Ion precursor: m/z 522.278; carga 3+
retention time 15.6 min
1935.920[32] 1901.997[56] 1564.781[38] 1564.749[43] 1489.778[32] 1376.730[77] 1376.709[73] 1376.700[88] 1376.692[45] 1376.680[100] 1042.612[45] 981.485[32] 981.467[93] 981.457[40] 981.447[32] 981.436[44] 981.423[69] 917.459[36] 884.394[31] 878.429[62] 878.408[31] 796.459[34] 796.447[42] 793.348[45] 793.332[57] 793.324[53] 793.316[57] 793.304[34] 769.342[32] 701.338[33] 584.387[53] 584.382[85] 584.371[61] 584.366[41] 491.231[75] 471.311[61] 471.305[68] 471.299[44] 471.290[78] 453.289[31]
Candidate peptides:
1) KQTIIPDYRNM(ox)IG, probability 99%
Elemental formula: C68H113N19O21S; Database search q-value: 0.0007; Observed mass: 1563.812 Da; Order taken from the database: K1-I4, Y8-M11
Matched peaks: b(4)-18 (453.289), b(4) (471.290), y(8)(2+) (491.231), b(5) (584.382), int. PDYRNM(ox) (793.332), b(7) (796.459), y(7) (884.394), y(8)-64 (917.459), y(8) (981.447), b(11) (1376.700), b(12) (1489.778)

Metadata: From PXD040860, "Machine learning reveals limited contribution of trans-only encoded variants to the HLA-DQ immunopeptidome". The sample comes from Homo sapiens. Experimental condition: run type: fraction series; strain: IHW09063; material: HLA-homozygous B lymphoblastoid cells; medium: RPMI with 15% fetal bovine serum and sodium pyruvate; extract: HLA-DQ-bound peptides (SPVL3 antibody affinity eluate); fraction: RP-HPLC fraction 21. These peptides were analyzed without prior protease digestion. The experiment used TripleTOF 5600 as its mass spectrometer.